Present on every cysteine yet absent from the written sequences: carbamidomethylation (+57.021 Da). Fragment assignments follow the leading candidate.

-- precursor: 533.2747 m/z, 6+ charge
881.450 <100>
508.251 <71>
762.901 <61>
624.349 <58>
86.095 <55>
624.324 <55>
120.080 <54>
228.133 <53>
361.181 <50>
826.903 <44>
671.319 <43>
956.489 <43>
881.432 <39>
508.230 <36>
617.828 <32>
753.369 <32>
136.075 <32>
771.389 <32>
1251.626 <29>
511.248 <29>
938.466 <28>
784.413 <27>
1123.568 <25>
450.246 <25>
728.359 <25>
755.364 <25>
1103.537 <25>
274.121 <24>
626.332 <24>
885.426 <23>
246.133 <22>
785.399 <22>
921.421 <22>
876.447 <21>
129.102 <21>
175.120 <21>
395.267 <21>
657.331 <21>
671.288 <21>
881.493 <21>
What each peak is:
- 175.120: y1
- 361.181: y3
- 508.251: y4
- 671.319: y5
- 784.413: y6
- 881.450: y7
- 1123.568: y9
- 1251.626: y10
- 626.332: y10++
- 826.903: y13++
- 876.447: y14++
- 771.389: b7
- 885.426: b8
- 1103.537: b10
- 511.248: b5-H2O
- 624.324: b6-H2O
- 753.369: b7-H2O
- 938.466: b9-H2O
- 657.331: b12-NH3++
- 762.901: b14-H2O++
- 228.133: int(LN)
- 274.121: int(CI)
- 86.095: immonium L/I
- 120.080: immonium F
- 136.075: immonium Y
Candidate peptides:
  EVKGDLENAFLNLVQCIQNKPLYFADR - 0.99
Modified residues: only the fixed ones
Calculated monoisotopic mass: 3193.6230 Da
Precursor mass error: -5.8 ppm
Share of listed intensity explained: 69%
Cleavages seen: 13 of 26
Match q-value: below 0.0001
Source protein: Annexin A2 (ANXA2, P07355)
Residues: 247-273
Residues whose order the peaks leave open: E1-E7, A9-F10, L11-L13, Q15-I17, N19-K20, A25-D26

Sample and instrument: Organism(s): Homo sapiens. Tryptic digest of 4 µg cell lysate injected directly on a 2 m, 100 µm i.d. monolithic silica C18 capillary column; 8 h gradient at 500 nL/min; TripleTOF 5600; UniProt search, 1% FDR. The digesting enzyme was trypsin. Source instrument: TripleTOF 5600.